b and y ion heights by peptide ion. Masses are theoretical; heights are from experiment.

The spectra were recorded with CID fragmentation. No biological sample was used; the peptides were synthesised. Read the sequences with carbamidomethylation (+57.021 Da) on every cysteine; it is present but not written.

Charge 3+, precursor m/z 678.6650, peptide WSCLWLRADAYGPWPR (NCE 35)
[272.172, 8] y2;
[274.119, 6] b2;
[278.156, 11] y4^2;
[306.666, 7] y5^2;
[388.198, 7] y6^2;
[423.716, 2] y7^2;
[434.149, 4] b3;
[458.251, 4] y3;
[481.230, 1] y8^2;
[501.753, 4] b7^2;
[537.271, 4] b8^2;
[547.233, 9] b4;
[555.304, 41] y4;
[594.785, 36] b9^2;
[594.799, 36] y10^2;
[612.325, 62] y5;
[630.303, 23] b10^2;
[651.341, 75] y11^2;
[711.835, 23] b11^2;
[733.313, 4] b5;
[740.346, 21] b12^2;
[744.381, 53] y12^2;
[775.389, 31] y6;
[788.872, 2] b13^2;
[800.923, 36] y13^2;
[846.397, 20] b6;
[846.426, 20] y7;
[880.938, 100] y14^2;
[881.912, 29] b14^2;
[924.454, 46] y15^2;
[930.438, 4] b15^2;
[961.453, 8] y8;
[1002.498, 3] b7;
[1032.490, 6] y9;
[1073.535, 3] b8;
[1188.562, 1] b9;
[1188.591, 1] y10;
[1259.599, 3] b10;
[1301.675, 1] y11;
[1422.662, 2] b11;
[1479.684, 1] b12

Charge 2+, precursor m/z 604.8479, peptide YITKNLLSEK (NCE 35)
[276.155, 3] y2;
[277.155, 13] b2;
[295.181, 1] y5^2;
[363.187, 18] y3;
[367.216, 1] b6^2;
[378.202, 6] b3;
[416.250, 3] y7^2;
[466.774, 51] y8^2;
[467.274, 51] b8^2;
[476.271, 8] y4;
[506.297, 1] b4;
[523.316, 17] y9^2;
[589.356, 9] y5;
[620.340, 3] b5;
[703.398, 42] y6;
[733.424, 5] b6;
[831.493, 22] y7;
[846.508, 12] b7;
[932.541, 100] y8;
[933.540, 48] b8;
[1045.625, 4] y9;
[1062.583, 8] b9

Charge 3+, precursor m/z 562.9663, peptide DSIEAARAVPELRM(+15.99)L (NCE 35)
[203.066, 1] b2;
[218.123, 1] y3^2;
[279.137, 1] y2;
[316.150, 1] b3;
[339.186, 1] y5^2;
[372.188, 2] b7^2;
[387.713, 58] y6^2;
[407.706, 25] b8^2;
[435.238, 2] y3;
[437.247, 1] y7^2;
[445.193, 2] b4;
[457.241, 79] b9^2;
[505.767, 4] b10^2;
[516.230, 3] b5;
[548.323, 6] y4;
[550.816, 7] y9^2;
[570.288, 2] b11^2;
[586.334, 4] y10^2;
[587.267, 2] b6;
[621.853, 4] y11^2;
[626.830, 2] b12^2;
[677.365, 3] y5;
[686.374, 18] y12^2;
[704.881, 3] b13^2;
[742.916, 4] y13^2;
[743.368, 7] b7;
[774.418, 100] y6;
[778.398, 8] b14^2;
[786.432, 1] y14^2;
[814.405, 24] b8;
[873.486, 1] y7;
[913.474, 18] b9;
[944.523, 1] y8;
[1010.527, 1] b10;
[1100.625, 1] y9;
[1139.569, 1] b11;
[1171.662, 1] y10

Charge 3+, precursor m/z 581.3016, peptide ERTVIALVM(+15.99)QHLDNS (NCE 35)
[194.103, 1] b3^2;
[220.093, 4] y2;
[286.151, 4] b2;
[293.135, 2] y5^2;
[300.179, 4] b5^2;
[335.120, 2] y3;
[335.698, 5] b6^2;
[357.164, 4] y6^2;
[387.199, 2] b3;
[392.240, 11] b7^2;
[430.682, 5] y7^2;
[441.774, 13] b8^2;
[448.204, 9] y4;
[480.216, 17] y8^2;
[486.267, 9] b4;
[515.292, 53] b9^2;
[572.277, 100] y10^2;
[585.263, 1] y5;
[599.351, 3] b5;
[647.850, 28] b11^2;
[670.388, 8] b6;
[678.353, 3] y12^2;
[704.392, 24] b12^2;
[713.321, 7] y6;
[728.877, 3] y13^2;
[761.906, 73] b13^2;
[783.472, 12] b7;
[818.927, 48] b14^2;
[860.357, 9] y7;
[882.541, 3] b8;
[959.425, 8] y8;
[1029.576, 1] b9

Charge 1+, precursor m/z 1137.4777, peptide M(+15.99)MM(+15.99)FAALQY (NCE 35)
[423.224, 1] y3;
[426.119, 2] b3;
[494.261, 1] y4;
[565.298, 1] y5;
[573.187, 5] b4;
[644.224, 15] b5;
[712.366, 6] y6;
[715.261, 32] b6;
[828.345, 91] b7;
[859.402, 6] y7;
[956.404, 100] b8;
[990.442, 1] y8

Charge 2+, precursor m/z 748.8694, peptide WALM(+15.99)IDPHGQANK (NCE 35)
[258.124, 17] b2;
[261.156, 12] y2;
[327.670, 4] y6^2;
[332.193, 13] y3;
[371.208, 18] b3;
[376.196, 27] y7^2;
[433.709, 3] y8^2;
[490.251, 12] y9^2;
[517.273, 38] y5;
[518.243, 37] b4;
[519.247, 11] b9^2;
[563.769, 29] y10^2;
[583.277, 8] b10^2;
[620.311, 95] y11^2;
[631.327, 26] b5;
[654.332, 100] y6;
[675.817, 24] b12^2;
[866.411, 28] y8;
[979.496, 41] y9;
[980.466, 23] b8;
[1037.487, 3] b9;
[1126.531, 15] y10;
[1165.546, 12] b10;
[1236.583, 16] b11;
[1239.615, 6] y11;
[1350.626, 12] b12

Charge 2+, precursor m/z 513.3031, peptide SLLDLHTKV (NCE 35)
[201.123, 53] b2;
[242.648, 1] y4^2;
[246.181, 12] y2;
[299.190, 4] y5^2;
[314.207, 14] b3;
[340.192, 2] b6^2;
[347.229, 23] y3;
[356.703, 1] y6^2;
[390.716, 1] b7^2;
[413.245, 96] y7^2;
[429.234, 15] b4;
[454.764, 39] b8^2;
[469.787, 12] y8^2;
[484.288, 31] y4;
[542.318, 5] b5;
[597.372, 26] y5;
[679.377, 24] b6;
[712.399, 66] y6;
[780.425, 16] b7;
[825.483, 100] y7;
[908.520, 8] b8;
[938.567, 1] y8

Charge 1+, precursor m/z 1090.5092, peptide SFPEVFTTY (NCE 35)
[332.160, 1] b3;
[384.177, 1] y3;
[461.203, 2] b4;
[531.245, 4] y4;
[560.271, 15] b5;
[630.313, 7] y5;
[707.340, 23] b6;
[759.356, 1] y6;
[808.388, 20] b7;
[856.409, 100] y7;
[909.435, 39] b8;
[1003.477, 1] y8

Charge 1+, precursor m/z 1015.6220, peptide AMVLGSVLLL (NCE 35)
[302.153, 1] b3;
[358.270, 1] y3;
[415.237, 1] b4;
[457.338, 2] y4;
[472.259, 2] b5;
[544.370, 3] y5;
[559.291, 3] b6;
[601.392, 1] y6;
[658.359, 10] b7;
[714.476, 4] y7;
[771.443, 43] b8;
[813.544, 4] y8;
[884.527, 100] b9;
[944.585, 1] y9

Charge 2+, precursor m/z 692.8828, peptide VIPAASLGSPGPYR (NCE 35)
[213.160, 1] b2;
[310.213, 1] b3;
[338.182, 1] y2;
[367.185, 1] y7^2;
[381.250, 1] b4;
[435.235, 1] y3;
[452.287, 1] b5;
[467.243, 1] y9^2;
[492.257, 1] y4;
[538.280, 1] y11^2;
[539.319, 2] b6;
[586.807, 100] y12^2;
[589.309, 8] y5;
[643.349, 1] y13^2;
[652.403, 6] b7;
[676.341, 4] y6;
[709.424, 2] b8;
[733.363, 7] y7;
[796.456, 6] b9;
[846.447, 4] y8;
[893.509, 1] b10;
[933.479, 4] y9;
[950.531, 1] b11;
[1004.516, 1] y10;
[1047.583, 1] b12;
[1075.553, 1] y11;
[1172.606, 6] y12;
[1210.647, 1] b13;
[1285.690, 1] y13

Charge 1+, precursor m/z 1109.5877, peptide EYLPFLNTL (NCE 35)
[347.193, 1] y3;
[406.197, 1] b3;
[460.277, 2] y4;
[503.250, 1] b4;
[607.345, 1] y5;
[650.318, 8] b5;
[704.398, 100] y6;
[763.403, 22] b6;
[817.482, 24] y7;
[877.445, 11] b7;
[978.493, 19] b8;
[980.545, 1] y8

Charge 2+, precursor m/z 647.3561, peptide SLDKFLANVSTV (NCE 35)
[201.123, 5] b2;
[219.134, 12] y2;
[306.166, 27] y3;
[316.150, 2] b3;
[388.221, 1] b7^2;
[405.234, 10] y4;
[444.245, 8] b4;
[445.243, 3] b8^2;
[489.785, 1] y9^2;
[494.777, 22] b9^2;
[519.277, 31] y5;
[538.293, 6] b10^2;
[547.298, 2] y10^2;
[588.817, 18] b11^2;
[590.314, 44] y6;
[591.314, 18] b5;
[603.840, 1] y11^2;
[703.398, 8] y7;
[704.398, 79] b6;
[775.435, 59] b7;
[850.467, 5] y8;
[889.478, 35] b8;
[978.562, 2] y9;
[988.546, 100] b9;
[1075.578, 31] b10;
[1093.589, 9] y10;
[1176.626, 3] b11;
[1206.673, 1] y11